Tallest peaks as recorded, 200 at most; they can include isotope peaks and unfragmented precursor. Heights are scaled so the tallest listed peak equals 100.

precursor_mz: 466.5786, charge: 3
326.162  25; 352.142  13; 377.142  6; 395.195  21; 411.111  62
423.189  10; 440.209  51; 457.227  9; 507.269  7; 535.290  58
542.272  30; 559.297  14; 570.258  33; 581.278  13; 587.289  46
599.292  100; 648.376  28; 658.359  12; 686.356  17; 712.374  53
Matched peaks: 395.195 [y3 +M[Oxidation]TK] | 542.272 [y4 +F] | 599.292 [y5 +G] | 712.374 [y6 +L] | 440.209 [b4] | 587.289 [b5 +F] | 686.356 [b6 +V] | 535.290 [y5-CH4SO] | 581.278 [y5-H2O] | 648.376 [y6-CH4SO] | 423.189 [b4-NH3] | 570.258 [b5-NH3] | 658.359 [a6]
Hits:
- NPIDFVLGFM[Oxidation]TK [99%]
Mass error: +5.6 ppm
Share of listed intensity explained: 77%

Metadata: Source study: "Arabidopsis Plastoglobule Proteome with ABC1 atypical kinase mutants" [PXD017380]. Derived from Arabidopsis thaliana. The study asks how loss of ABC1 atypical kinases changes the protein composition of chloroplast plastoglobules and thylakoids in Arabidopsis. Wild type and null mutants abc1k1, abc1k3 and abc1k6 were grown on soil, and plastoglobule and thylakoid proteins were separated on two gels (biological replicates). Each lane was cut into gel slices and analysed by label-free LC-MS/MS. Thylakoids pelleted from leaf homogenate; plastoglobules released by sonication and floated on sucrose, lyophilized; SDS-PAGE, lanes cut into 7 or 9 slices, in-gel trypsin digestion; label-free nano-LC-MS/MS on Q Exactive. The enzyme used for digestion was trypsin. What were the spectra measured on? Q Exactive.